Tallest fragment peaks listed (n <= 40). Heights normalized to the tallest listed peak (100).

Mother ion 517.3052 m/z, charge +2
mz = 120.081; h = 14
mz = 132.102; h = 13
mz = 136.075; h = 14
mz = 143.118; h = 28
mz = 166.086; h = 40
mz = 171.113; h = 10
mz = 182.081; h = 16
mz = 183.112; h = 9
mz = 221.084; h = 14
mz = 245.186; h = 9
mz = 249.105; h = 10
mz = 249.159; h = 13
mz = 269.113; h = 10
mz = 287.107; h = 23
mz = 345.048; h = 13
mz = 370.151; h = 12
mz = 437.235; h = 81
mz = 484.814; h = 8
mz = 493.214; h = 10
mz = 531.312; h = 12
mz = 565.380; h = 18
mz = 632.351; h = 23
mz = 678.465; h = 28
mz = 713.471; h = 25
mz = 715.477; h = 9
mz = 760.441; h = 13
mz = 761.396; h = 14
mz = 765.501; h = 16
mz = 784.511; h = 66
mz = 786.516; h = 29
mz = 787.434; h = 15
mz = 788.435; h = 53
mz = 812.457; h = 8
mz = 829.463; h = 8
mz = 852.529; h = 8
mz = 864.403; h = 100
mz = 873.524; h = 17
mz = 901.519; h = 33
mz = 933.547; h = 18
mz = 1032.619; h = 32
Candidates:
* RLVPVLSSY (confidence 90%)
Mass error: -0.9 ppm
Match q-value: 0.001
Protein match: Midasin (MDN1, Q9NU22)
Taxon: Homo sapiens
Measured neutral mass: 1032.596 Da
Residues whose order the peaks leave open: R1-V5
Ion assignments: Y immonium 136.075; y1+ 182.081; y2+ 269.113; b5+ 565.380; b6+ 678.465; b7+ 765.501; b8+ 852.529

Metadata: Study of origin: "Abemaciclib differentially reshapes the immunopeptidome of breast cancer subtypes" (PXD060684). Species of origin: Homo sapiens. Peptides analyzed as is, no protease digest. The experiment used LTQ FT as its mass spectrometer.